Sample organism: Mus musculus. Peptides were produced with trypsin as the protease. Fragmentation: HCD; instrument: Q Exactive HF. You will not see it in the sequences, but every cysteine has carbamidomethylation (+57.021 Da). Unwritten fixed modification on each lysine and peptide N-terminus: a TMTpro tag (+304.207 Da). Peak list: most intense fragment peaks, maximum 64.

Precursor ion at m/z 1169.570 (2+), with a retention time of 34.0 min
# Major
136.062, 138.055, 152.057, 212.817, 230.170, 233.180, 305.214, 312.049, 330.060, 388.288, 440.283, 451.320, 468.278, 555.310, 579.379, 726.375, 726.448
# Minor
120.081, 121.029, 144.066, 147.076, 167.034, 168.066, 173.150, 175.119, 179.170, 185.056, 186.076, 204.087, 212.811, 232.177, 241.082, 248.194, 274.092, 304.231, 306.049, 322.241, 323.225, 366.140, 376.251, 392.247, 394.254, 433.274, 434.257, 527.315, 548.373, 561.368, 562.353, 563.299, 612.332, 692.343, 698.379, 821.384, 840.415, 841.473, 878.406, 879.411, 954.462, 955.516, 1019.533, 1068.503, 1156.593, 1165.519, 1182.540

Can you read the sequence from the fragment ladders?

The precursor sits at m/z 1169.570 with charge 2+, so the neutral mass is 2337.125 Da.

y series | from C-terminus | start H2O + H+ (19.018):
y1 451.320: +432.302 = K(+304.21)
y2 579.379: +128.059 = Q
y3 726.448: +147.069 = F
y4 841.473: +115.025 = D
y5 955.516: +114.043 = N
y7 1156.593: +201.077 = a gap (could be N + S, in either order)
Gap from the last y ion to MH+: 1181.54 = a gap of unknown composition

b series, read from the N-terminus, starting from a proton (1.007):
b1 468.278: +467.271 = Y with the terminal +304.21
b2 555.310: +87.032 = S
b3 612.332: +57.022 = G
b4 726.375: +114.043 = N
b5 840.415: +114.040 = N
b6 954.462: +114.047 = N
b7 1068.503: +114.041 = N
b8 1182.540: +114.037 = N

Together the steps give YSGNNNNN<201.077>NDFQK, with each open stretch written as its mass.

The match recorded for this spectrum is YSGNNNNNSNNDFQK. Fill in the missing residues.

The gap of 201.077 is SN, calculated 201.075.
Peptide mass: 2337.123 Da (calculated).

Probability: 0.99
What each peak is: immonium F (120.081) | whole tag (305.214) | a1 (440.283) | y1 (451.320) | b1 (468.278) | a2 (527.315) | b2 (555.310) | y2-H2O (561.368) | y2-NH3 (562.353) | y2 (579.379) | b3 (612.332) | a4 (698.379) | b4 (726.375) | y3 (726.448) | b5 (840.415) | y4 (841.473) | b6 (954.462) | y5 (955.516) | b7 (1068.503) | y7 (1156.593) | b8-NH3 (1165.519) | b8 (1182.540)